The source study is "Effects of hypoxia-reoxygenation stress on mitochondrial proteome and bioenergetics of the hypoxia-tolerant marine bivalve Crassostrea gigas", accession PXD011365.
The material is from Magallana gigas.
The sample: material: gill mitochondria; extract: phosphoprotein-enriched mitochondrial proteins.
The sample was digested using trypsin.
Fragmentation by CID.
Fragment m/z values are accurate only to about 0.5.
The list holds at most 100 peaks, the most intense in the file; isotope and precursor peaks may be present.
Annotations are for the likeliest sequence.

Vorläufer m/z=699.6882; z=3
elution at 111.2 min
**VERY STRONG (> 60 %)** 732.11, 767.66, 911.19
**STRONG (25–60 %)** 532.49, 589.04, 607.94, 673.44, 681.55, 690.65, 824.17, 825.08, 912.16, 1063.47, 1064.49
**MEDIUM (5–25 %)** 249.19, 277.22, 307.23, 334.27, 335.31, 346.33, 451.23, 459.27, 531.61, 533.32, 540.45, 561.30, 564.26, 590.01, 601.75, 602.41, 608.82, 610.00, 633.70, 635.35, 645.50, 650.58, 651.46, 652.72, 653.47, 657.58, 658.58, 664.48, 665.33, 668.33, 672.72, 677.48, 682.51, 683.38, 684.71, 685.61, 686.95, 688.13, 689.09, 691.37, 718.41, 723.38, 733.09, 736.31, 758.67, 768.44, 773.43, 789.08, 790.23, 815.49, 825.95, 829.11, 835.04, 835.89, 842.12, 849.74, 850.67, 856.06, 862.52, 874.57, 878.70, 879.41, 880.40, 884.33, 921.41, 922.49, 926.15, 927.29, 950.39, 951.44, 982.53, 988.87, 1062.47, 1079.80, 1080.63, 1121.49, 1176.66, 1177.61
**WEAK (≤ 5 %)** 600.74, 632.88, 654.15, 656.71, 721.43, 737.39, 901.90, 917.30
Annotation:
| m/z | ion |
|---|---|
| 249.19 | a2 |
| 277.22 | b2 or y2-NH3 |
| 451.23 | b3 |
| 540.45 | y8²⁺ |
| 564.26 | b4 |
| 589.04 | y9²⁺ |
| 607.94 | y15³⁺ |
| 635.35 | b5 |
| 681.55 | y11²⁺ |
| 718.41 | b6-H2O |
| 732.11 | y12²⁺ |
| 736.31 | b6 |
| 767.66 | y13²⁺ |
| 824.17 | y14²⁺ |
| 911.19 | y15²⁺ |
| 921.41 | b8 |
| 922.49 | b8 isotope |
| 982.53 | y7 |
| 1079.80 | y8 |
| 1176.66 | y9 |
| 1177.61 | y9 isotope |
Proposed peptide: FEC(pam)LATGKPPPEYLWFK 0.90
Mods: propionamide on C3
Molecular formula: C102H145N21O25S
Error: -0.6 ppm
Bond coverage: 8 of 16
Neutral mass: 2096.043 Da
Order not fixed by the main ion series: F1-E2, G7-K8, P11-K17